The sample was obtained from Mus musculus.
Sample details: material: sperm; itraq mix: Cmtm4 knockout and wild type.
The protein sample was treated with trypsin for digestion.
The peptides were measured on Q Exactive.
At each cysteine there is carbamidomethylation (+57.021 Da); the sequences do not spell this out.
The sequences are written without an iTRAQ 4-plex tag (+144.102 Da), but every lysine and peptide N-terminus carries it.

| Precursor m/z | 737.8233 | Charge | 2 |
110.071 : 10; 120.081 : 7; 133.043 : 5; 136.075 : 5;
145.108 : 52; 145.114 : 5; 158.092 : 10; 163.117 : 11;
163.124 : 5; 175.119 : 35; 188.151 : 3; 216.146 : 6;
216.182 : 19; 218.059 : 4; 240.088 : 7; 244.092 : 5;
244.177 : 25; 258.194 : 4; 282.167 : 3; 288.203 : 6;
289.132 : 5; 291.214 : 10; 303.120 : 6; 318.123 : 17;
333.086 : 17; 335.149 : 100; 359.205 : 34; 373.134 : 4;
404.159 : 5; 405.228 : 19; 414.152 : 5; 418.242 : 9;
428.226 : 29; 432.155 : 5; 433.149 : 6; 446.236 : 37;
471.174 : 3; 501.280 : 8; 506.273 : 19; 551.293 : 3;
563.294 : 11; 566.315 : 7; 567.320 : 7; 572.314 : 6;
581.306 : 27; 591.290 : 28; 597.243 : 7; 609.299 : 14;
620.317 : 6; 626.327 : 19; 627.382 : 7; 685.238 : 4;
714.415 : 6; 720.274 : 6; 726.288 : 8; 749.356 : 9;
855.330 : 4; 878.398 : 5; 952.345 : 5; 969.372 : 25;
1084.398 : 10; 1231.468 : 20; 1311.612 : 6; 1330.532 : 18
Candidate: VFDNEEFDCR, 99%
Elemental formula: C60[13C]3H91N16[15N]O22S; Intensity explained: 48%; Backbone bonds with an ion: 8 of 9; Taxon: Mus musculus; Stretches of unproven order: F7-D8
Explained peaks: immonium F 120.081; immonium C(cam) 133.043; cleaved tag 145.108; y1-NH3 158.092; y1 175.119; a1 216.182; internal NE 244.092; b1 244.177; y2-NH3 318.123; y2 335.149; internal NEE 373.134; y3-NH3 433.149; b3 506.273; y4 597.243; b4 620.317; y5 726.288; b5 749.356; y6 855.330; b6 878.398; y7-NH3 952.345; y7 969.372; y8 1084.398; y9 1231.468